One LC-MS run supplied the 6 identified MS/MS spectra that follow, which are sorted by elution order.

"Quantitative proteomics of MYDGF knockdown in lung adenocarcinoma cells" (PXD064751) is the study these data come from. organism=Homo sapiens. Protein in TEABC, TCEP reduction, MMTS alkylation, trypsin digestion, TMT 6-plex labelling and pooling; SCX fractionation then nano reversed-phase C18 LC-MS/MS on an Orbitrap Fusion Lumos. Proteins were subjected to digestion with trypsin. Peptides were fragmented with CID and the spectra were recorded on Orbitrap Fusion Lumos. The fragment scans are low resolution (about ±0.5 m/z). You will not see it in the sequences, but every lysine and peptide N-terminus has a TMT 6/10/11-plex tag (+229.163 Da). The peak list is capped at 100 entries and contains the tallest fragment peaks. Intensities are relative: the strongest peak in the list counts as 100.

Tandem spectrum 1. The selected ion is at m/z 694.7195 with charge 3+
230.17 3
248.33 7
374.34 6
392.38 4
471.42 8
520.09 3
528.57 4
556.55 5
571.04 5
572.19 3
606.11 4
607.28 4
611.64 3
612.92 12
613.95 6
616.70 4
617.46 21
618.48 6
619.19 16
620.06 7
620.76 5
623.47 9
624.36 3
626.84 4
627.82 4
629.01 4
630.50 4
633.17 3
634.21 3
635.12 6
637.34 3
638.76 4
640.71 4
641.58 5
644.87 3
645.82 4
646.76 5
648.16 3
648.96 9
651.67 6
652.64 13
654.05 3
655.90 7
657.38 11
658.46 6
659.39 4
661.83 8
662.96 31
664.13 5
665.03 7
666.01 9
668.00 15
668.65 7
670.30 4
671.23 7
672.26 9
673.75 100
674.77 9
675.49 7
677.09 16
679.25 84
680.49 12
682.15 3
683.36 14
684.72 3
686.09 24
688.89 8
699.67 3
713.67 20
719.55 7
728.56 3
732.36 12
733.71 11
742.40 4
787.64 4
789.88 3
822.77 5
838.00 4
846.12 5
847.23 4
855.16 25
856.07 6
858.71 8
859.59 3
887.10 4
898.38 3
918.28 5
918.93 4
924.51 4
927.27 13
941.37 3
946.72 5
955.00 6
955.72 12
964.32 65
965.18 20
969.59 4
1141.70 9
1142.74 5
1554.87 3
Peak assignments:
617.46	y(4)
858.71	y(7) +AGL
1141.70	y(10) +PGE
713.67	y(13)^2+ +AGR
1554.87	y(14) +E
855.16	y(16)^2+ +PG
374.34	b(2) +GS
657.38	b(5) +PGE
728.56	b(6) +A
941.37	b(8) +GR
612.92	b(11)^2+ +PGE
677.09	b(13)^2+ +AG
733.71	b(14)^2+ +L
789.88	b(15)^2+ +P(+15.99)
969.59	y(8)-18
924.51	b(8)-17
668.00	b(13)-18^2+
618.48	y(4) M+1
658.46	b(5) M+1
859.59	y(7) M+1
1142.74	y(10) M+1
Candidate: GSPGEAGRPGEAGLP(+15.99)GAK
Reliability: 90%

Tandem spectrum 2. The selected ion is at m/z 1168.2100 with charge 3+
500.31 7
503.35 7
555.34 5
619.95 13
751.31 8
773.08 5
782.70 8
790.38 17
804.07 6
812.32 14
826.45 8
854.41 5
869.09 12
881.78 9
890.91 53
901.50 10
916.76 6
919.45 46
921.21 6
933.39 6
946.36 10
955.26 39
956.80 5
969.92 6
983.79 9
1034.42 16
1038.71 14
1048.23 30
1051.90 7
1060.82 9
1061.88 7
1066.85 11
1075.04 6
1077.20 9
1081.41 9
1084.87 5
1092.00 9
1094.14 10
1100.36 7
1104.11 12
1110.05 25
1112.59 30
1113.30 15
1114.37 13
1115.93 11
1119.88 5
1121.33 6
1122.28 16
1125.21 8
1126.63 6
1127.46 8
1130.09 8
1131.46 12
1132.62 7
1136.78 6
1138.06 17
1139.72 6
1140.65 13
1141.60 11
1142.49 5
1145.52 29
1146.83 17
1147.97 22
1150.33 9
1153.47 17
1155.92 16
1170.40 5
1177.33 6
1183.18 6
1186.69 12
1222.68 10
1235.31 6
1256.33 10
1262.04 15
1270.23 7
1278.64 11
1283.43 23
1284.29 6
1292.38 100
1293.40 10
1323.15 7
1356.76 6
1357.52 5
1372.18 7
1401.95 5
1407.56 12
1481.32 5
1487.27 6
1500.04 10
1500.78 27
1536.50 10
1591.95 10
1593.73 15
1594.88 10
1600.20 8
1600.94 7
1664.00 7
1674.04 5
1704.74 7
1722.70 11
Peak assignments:
503.35	y(5)
790.38	y(8) +ASE
919.45	y(9) +E
1034.42	y(10) +D
1278.64	y(12) +DE
1407.56	y(13) +E
1536.50	y(14) +E
1593.73	y(15) +G
1722.70	y(16) +E
854.41	b(6)
555.34	b(9)^2+ +PTG
619.95	b(10)^2+ +E
890.91	b(15)^2+
955.26	b(16)^2+ +E
983.79	b(17)^2+ +G
1048.23	b(18)^2+ +E
1112.59	b(19)^2+ +E
1170.40	b(20)^2+ +D
1292.38	b(22)^2+ +ED
1356.76	b(23)^2+ +E
1600.20	b(28)^2+
901.50	y(9)-18
1145.52	y(11)-18
1594.88	y(15) M+1
Candidate: RRPGASPTGETPTIEEGEEDEDEASEAEGAR with an M+1 precursor
Reliability: 99%

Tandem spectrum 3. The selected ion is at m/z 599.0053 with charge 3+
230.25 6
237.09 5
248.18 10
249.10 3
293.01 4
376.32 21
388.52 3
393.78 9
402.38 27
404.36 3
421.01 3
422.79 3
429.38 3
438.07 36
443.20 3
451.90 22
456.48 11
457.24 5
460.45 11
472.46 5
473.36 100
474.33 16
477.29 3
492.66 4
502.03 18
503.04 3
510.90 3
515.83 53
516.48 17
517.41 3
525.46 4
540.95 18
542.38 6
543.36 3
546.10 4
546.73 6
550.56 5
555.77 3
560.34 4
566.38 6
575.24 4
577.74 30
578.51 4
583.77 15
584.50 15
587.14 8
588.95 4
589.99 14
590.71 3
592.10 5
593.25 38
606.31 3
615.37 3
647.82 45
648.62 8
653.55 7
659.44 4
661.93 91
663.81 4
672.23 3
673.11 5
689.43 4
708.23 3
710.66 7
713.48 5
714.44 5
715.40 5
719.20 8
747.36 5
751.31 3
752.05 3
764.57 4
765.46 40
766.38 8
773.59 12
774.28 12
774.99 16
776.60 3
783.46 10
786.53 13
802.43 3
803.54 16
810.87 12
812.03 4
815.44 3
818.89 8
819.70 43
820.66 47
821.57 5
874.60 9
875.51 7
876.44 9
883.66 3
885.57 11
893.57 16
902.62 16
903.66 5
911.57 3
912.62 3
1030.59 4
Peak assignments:
376.32	y(1) +K
473.36	y(2) +P
765.46	y(4) +M(+31.99)E
893.57	y(5) +Q
542.38	b(3) +RGV
689.43	b(4) +F
803.54	b(5) +N
402.38	b(5)^2+
902.62	b(6) +V
451.90	b(6)^2+
1030.59	b(7) +Q
515.83	b(7)^2+
661.93	b(9)^2+ +M(+31.99)E
584.50	y(3)-18
876.44	y(5)-17
786.53	b(5)-17
885.57	b(6)-17
593.25	prec-18^3+
474.33	y(2) M+1
766.38	y(4) M+1
903.66	b(6) M+1
Candidate: RGVFNVQM(+31.99)EPK
Reliability: 90%

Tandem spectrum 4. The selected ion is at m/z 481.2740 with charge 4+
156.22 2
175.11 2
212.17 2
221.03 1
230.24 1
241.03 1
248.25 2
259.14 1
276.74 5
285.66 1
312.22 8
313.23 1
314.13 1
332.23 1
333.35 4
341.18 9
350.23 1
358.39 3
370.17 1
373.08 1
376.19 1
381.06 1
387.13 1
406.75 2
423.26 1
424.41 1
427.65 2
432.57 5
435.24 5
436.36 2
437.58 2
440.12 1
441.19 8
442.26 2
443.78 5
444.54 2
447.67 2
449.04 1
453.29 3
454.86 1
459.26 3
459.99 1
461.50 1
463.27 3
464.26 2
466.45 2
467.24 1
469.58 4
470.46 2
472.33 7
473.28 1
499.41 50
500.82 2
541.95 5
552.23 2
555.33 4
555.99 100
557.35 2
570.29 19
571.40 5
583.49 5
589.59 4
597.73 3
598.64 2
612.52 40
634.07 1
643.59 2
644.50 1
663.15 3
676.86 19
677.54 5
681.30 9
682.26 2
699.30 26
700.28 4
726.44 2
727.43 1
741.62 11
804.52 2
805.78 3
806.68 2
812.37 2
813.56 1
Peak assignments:
312.22	y(2) +HR
441.19	y(3) +Q(+0.98)
570.29	y(4) +E
699.30	y(5) +E
812.37	y(6) +L
463.27	y(7)^2+ +L
555.99	b(7)^2+
612.52	b(8)^2+ +L
676.86	b(9)^2+ +E
741.62	b(10)^2+ +E
681.30	y(5)-18
341.18	y(5)-18^2+
499.41	b(2) or b(6)^2+
442.26	y(3) M+1
571.40	y(4) M+1
682.26	y(5)-18 M+1
700.28	y(5) M+1
813.56	y(6) M+1
Candidate: LREQLQLLEEQ(+0.98)HR
Reliability: 98%

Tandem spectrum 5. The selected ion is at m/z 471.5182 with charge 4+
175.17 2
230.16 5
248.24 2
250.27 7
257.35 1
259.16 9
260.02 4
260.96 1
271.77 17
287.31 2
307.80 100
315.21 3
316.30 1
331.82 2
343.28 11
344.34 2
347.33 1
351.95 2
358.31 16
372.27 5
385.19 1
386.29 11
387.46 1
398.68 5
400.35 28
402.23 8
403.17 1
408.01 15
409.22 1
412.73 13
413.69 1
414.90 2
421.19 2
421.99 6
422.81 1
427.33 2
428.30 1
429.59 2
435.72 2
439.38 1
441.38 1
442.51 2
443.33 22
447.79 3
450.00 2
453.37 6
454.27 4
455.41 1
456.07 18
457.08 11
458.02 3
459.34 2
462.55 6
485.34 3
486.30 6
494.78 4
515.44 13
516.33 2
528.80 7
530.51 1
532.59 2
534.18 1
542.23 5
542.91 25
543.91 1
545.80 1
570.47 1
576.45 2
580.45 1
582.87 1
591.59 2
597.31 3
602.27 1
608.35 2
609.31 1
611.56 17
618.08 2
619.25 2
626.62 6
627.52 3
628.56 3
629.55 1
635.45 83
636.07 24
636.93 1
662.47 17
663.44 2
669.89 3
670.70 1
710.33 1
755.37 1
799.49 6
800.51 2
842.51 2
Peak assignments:
175.17	y(1) +R
402.23	y(3) +LN
515.44	y(4) +L
662.47	y(5) +F
799.49	y(6) +H
400.35	y(6)^2+
485.34	y(8)^2+ +GI
635.45	y(11)^2+ +GEN
343.28	b(1) +I
307.80	b(3)^2+ +RN(+0.98)
486.30	b(7)^2+
611.56	b(9)^2+ +IH
408.01	b(9)^3+
315.21	a(1)
403.17	y(3) M+1
516.33	y(4) M+1
663.44	y(5) M+1
Candidate: IRN(+0.98)GENGIHFLLNR
Reliability: 99%

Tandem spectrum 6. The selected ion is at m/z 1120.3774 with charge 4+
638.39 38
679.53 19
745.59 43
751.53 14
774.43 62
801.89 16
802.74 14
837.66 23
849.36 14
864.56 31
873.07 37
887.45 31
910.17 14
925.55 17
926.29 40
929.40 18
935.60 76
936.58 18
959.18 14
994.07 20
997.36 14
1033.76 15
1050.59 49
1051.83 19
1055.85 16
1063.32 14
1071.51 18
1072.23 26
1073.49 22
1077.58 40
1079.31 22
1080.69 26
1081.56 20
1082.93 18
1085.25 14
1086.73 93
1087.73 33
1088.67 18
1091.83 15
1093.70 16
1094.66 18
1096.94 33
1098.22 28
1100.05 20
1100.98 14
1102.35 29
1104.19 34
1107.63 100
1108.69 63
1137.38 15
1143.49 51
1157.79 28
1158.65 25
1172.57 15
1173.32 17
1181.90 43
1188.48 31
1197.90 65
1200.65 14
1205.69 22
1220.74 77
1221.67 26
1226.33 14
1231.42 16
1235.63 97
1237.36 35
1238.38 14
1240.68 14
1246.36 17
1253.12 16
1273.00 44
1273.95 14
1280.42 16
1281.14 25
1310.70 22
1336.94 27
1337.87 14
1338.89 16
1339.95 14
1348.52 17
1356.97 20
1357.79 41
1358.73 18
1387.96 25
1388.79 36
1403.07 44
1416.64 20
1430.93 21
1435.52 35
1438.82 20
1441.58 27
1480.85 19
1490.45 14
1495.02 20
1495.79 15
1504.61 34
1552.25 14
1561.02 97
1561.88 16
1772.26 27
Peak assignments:
774.43	y(6)
887.45	y(7) +L
1050.59	y(8) +Y
1107.63	y(9) +G
1220.74	y(10) +L
1357.79	y(11) +H
679.53	y(11)^2+
1246.36	y(19)^2+
1310.70	y(20)^2+ +E
1403.07	y(22)^2+ +AL
1495.02	y(24)^2+ +LA
1772.26	y(29)^2+
1181.90	y(29)^3+
638.39	b(4)
751.53	b(5) +I
864.56	b(6) +L
935.60	b(7) +A
745.59	b(12)^2+
837.66	b(14)^2+ +LA
873.07	b(15)^2+ +A
994.07	b(17)^2+ +LE
1237.36	b(19)^2+ +KE
1273.00	b(20)^2+ +A
1336.94	b(21)^2+ +Q
1430.93	b(23)^2+ +TS
1504.61	b(24)^2+ +F
1561.02	b(25)^2+ +L
1086.73	b(26)^3+ +H
1197.90	b(29)^3+ +LGY
1235.63	b(30)^3+ +L
1435.52	b(35)^3+
936.58	b(7) M+1
1108.69	y(9) M+1
1221.67	y(10) M+1
1358.73	y(11) M+1
Candidate: GHVDILAPTVQELAALEKEAQTSFLHLGYLPNQLFR with an M+1 precursor
Reliability: 99%